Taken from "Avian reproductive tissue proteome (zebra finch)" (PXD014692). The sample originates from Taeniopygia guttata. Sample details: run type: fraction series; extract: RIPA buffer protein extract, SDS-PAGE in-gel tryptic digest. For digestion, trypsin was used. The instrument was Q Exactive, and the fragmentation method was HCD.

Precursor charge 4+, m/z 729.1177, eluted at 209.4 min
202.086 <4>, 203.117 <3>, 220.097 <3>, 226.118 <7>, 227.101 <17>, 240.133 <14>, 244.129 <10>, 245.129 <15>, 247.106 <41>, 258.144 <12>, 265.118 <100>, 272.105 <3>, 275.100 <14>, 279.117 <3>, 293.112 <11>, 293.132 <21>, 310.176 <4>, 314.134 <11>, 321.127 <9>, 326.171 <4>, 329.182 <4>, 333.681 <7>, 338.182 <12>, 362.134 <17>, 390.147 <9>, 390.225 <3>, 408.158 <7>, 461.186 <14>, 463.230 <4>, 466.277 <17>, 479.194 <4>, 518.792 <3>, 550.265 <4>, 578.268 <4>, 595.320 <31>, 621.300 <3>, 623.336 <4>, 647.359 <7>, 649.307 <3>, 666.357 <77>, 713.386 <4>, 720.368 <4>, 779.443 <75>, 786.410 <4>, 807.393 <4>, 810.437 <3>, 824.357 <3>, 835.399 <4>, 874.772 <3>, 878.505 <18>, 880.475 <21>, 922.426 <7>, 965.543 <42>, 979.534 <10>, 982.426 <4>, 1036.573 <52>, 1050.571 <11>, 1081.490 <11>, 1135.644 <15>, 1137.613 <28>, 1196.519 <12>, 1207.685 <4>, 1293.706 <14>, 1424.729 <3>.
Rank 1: EYSPEVHSAVDKFMSAVASVLAEKYR
Confidence in the match: 99%
Mass error: +1.3 ppm | Stretches of unproven order: E1-Y2, S3-V10, D11-K12, S15-A16, Y25-R26
Peak assignments: y2 (338.182) | y3 (466.277) | y4 (595.320) | y5 (666.357) | y5^2+ (333.681) | y6 (779.443) | y6^2+ (390.225) | y7 (878.505) | y8 (965.543) | y9 (1036.573) | y9^2+ (518.792) | y10 (1135.644) | y12 (1293.706) | y12^2+ (647.359) | y13 (1424.729) | y14^2+ (786.410) | b2 (293.112) | b10^2+ (550.265) | b2-H2O (275.100) | b3-H2O (362.134) | b7-H2O (824.357) | b9-H2O (982.426) | b10-H2O (1081.490) | b11-H2O (1196.519) | a2 (265.118) | int. PE (227.101) | int. EK-H2O (240.133) | int. DK (244.129) | int. EK (258.144) | int. FM (279.117) | int. SPE (314.134) | int. PEV (326.171) | int. AEK (329.182) | int. PEVH (463.230) | int. PEVHSA (621.300)